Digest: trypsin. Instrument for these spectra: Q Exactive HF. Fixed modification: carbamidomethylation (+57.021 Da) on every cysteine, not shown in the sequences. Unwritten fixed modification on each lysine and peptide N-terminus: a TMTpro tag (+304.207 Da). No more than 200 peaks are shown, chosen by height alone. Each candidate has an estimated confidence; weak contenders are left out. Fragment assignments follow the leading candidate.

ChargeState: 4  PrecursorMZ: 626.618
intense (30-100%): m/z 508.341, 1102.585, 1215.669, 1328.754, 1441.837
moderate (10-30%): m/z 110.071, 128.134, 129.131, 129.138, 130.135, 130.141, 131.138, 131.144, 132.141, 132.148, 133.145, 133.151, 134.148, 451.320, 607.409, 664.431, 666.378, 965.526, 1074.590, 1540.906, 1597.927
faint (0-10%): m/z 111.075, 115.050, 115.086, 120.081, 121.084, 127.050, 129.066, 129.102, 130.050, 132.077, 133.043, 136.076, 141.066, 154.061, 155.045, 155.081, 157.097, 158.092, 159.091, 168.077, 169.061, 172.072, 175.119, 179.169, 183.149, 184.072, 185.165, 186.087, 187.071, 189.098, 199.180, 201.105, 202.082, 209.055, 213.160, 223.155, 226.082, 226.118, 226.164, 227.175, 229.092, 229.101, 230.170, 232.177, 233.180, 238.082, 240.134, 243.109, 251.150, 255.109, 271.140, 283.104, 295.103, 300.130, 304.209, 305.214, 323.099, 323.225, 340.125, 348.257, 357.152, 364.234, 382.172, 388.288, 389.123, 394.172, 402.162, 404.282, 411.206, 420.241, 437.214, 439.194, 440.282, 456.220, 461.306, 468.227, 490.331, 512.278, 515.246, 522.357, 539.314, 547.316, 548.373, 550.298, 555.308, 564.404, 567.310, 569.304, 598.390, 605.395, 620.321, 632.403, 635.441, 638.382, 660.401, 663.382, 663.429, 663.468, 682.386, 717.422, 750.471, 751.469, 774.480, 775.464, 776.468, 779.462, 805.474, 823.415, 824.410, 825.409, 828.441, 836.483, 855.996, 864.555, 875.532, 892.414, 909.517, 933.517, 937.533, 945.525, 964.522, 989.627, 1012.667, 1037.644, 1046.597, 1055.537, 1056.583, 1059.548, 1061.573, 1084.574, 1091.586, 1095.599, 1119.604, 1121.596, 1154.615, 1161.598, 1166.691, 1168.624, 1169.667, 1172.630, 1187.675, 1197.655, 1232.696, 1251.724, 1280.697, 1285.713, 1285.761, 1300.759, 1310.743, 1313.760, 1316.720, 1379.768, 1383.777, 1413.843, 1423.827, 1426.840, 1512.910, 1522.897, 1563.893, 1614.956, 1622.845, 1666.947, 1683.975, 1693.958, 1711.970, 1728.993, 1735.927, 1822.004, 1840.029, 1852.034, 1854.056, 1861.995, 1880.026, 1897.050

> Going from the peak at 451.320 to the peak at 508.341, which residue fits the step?
That is a gap of 57.021, so it matches glycine (G) (residue mass 57.021).

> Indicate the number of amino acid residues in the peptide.
A total of 18 residues.

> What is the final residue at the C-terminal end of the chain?
K, that is, lysine.

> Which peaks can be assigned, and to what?
451.32	y1 +K
226.16	y1²⁺
508.34	y2 +G
607.41	y3 +V
304.21	y3²⁺
664.43	y4 +G
420.24	b1 +D
567.31	b2 +F
666.38	b3 +V
779.46	b4 +L
836.48	b5 +G
965.53	b6 +E
1102.59	b7 +H
1215.67	b8 +L
1328.75	b9 +L
1441.84	b10 +L
1540.91	b11 +V
1597.93	b12 +G
1711.97	b13 +N
1840.03	b14 +Q
1897.05	b15 +G
490.33	y2-H2O
775.46	y5-NH3
1084.57	b7-H2O
1197.66	b8-H2O
1310.74	b9-H2O
1423.83	b10-H2O
1522.90	b11-H2O
1693.96	b13-H2O
1822.00	b14-H2O
1880.03	b15-NH3
539.31	a2
638.38	a3
751.47	a4
937.53	a6
1074.59	a7
1187.68	a8
1300.76	a9
1413.84	a10
1512.91	a11
1683.98	a13
129.10	internal VG-CO
157.10	internal VG
158.09	internal QG-CO
169.06	internal GE-H2O
172.07	internal GN
185.17	internal VL-CO
186.09	internal QG
187.07	internal GE
199.18	internal LL-CO
213.16	internal VL
223.16	internal HL-CO
227.18	internal LL
243.11	internal NQ
251.15	internal HL
271.14	internal VGN
300.13	internal GNQ
357.15	internal GNQG
364.23	internal HLL
437.21	internal LGEH
110.07	imm H
120.08	imm F
305.21	tag ion
128.13	reporter
129.13	reporter
129.14	reporter
130.14	reporter
130.14	reporter
131.14	reporter
131.14	reporter
132.14	reporter
132.15	reporter
133.15	reporter
133.15	reporter
134.15	reporter
111.08	imm H M+1
121.08	imm F M+1

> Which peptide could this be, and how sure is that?
* DFVLGEHLLLVGNQGVGK (99%)

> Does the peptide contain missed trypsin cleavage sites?
Count: 0.